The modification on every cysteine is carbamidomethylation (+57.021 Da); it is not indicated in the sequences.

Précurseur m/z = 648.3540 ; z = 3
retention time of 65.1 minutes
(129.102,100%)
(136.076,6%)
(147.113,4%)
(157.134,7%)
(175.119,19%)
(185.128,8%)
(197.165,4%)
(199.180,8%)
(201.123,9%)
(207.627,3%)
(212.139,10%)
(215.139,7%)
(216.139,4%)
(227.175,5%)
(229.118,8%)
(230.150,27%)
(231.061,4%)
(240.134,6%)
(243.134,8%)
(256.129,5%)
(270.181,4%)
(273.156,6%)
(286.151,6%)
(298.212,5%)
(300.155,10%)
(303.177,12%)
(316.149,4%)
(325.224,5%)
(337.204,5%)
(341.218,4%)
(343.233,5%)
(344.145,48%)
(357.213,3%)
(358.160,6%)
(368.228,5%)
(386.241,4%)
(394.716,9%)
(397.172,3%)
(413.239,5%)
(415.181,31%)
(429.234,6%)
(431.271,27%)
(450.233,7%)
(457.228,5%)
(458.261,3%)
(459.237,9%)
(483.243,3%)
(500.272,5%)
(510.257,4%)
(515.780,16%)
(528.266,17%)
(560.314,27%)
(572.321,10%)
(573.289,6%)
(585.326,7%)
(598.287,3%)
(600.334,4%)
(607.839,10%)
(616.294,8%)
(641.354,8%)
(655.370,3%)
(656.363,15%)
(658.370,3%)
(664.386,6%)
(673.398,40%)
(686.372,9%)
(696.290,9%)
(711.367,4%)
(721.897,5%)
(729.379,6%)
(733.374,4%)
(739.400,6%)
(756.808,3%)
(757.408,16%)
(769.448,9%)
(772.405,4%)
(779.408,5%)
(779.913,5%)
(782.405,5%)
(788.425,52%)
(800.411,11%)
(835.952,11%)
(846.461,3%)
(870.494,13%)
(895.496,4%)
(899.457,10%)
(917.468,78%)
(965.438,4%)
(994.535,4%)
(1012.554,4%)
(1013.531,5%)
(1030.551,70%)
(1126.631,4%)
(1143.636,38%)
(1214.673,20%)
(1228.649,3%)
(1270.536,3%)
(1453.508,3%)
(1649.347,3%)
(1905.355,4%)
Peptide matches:
1) (carb)-TKLDDLALLEDLEKQR (confident)
Elemental formula: C83H143N23O30; Monoisotopic mass: 1942.0371 Da; Error: +1.6 ppm; Matched intensity: 67%; Cleavages seen: 15 of 15; Protein's organism: Homo sapiens
Fragment annotation: {"y7": 917.468, "y8": 1030.551, "y6": 788.425, "int LDD": 344.145, "y5": 673.398, "y9": 1143.636, "int DDLA": 415.181, "y4": 560.314, "y3": 431.271, "y10": 1214.673, "y1": 175.119, "y8++": 515.780, "y2": 303.177, "b7": 800.411, "y14++": 835.952, "y10++": 607.839, "y7-H2O": 899.457, "y9++": 572.321, "int DLA": 300.155, "y6++": 394.716, "int LD-CO": 201.123, "y7++": 459.237, "int LL-CO": 199.180, "int LD": 229.118, "b5": 616.294, "int LA": 185.128, "int LE": 243.134, "y7-H2O++": 450.233, "int LE-CO": 215.139, "int LA-CO": 157.134, "y11++": 664.386, "b6": 729.379, "int LED": 358.160, "y2-NH3": 286.151, "b2": 273.156, "int LL": 227.175, "y12++": 721.897, "int LDDL": 457.228, "b2-NH3": 256.129, "y13++ M+1": 779.913, "y5++": 337.204, "b3-H2O": 368.228, "b7-H2O": 782.405, "int DLAL": 413.239, "y8-NH3": 1013.531, "int LAL": 298.212, "y13++": 779.408, "y15+++": 600.334, "b3": 386.241, "y3++": 216.139, "int DD": 231.061, "b6-H2O": 711.367, "b8-H2O": 895.496, "y3-NH3++": 207.627, "b5-H2O": 598.287, "y11-H2O++": 655.370, "int KLD": 357.213}

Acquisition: The sample was taken from Homo sapiens. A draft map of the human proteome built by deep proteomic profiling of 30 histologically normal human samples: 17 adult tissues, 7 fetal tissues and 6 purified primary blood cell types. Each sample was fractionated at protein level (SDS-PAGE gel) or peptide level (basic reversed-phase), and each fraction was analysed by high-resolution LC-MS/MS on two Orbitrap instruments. Conditions of this sample: clinical group: histologically normal; time: fetal; material: ovary; extract: basic reversed-phase peptide fractionation; method: basic reversed-phase fractionation, LTQ Orbitrap Elite; fraction: 08. Proteins were proteolysed with trypsin. The data were collected using HCD fragmentation.